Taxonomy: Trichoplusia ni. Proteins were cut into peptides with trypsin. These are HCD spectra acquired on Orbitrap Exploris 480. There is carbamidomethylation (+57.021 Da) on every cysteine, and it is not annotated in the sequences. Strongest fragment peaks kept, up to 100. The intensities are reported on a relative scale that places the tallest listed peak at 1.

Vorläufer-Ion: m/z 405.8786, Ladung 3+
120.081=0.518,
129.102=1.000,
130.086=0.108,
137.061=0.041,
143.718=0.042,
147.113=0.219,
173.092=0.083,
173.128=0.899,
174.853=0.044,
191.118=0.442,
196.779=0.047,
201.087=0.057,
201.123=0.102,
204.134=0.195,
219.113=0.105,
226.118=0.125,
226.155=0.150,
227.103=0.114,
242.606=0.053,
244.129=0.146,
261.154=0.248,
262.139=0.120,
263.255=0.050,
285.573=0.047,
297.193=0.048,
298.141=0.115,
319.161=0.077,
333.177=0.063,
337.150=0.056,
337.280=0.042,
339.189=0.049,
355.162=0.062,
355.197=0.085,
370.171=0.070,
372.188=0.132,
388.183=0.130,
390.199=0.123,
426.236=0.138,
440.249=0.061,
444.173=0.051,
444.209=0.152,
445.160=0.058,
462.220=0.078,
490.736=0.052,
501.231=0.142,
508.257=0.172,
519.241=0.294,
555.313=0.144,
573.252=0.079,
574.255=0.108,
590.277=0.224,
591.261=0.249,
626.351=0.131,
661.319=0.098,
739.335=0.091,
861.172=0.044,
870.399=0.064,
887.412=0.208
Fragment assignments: y1-H2O = 129.102; y1-NH3 = 130.086; y1 = 147.113; internal EA-CO = 173.092; a2 = 173.128; internal EA = 201.087; b2 = 201.123; internal KP = 226.155; internal PE = 227.103; y2-NH3 = 244.129; y2 = 261.154; internal PEA = 298.141; internal KPE = 355.197; y3-H2O = 372.188; y3 = 390.199; internal KPEA = 426.236; internal AEEN = 444.173; y8(2+) = 444.209; y4-H2O = 501.231; y9(2+) = 508.257; y4 = 519.241; b5 = 555.313; y5-NH3 = 573.252; y5 = 590.277; b6 = 626.351; y6 = 661.319; y8 = 887.412
Match: SIKPEAAEENK 99%
Mods: none
Mass error: -0.3 ppm
Backbone bonds with an ion: 8 of 10
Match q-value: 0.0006
From protein: Zinc finger protein on ecdysone puffs-like isoform X1 (LOC113497025, A0A7E5VVB2)
Protein positions: 626-636
Observed mass: 1214.614 Da
Order not shown by the fragments: S1-I2, P4-E5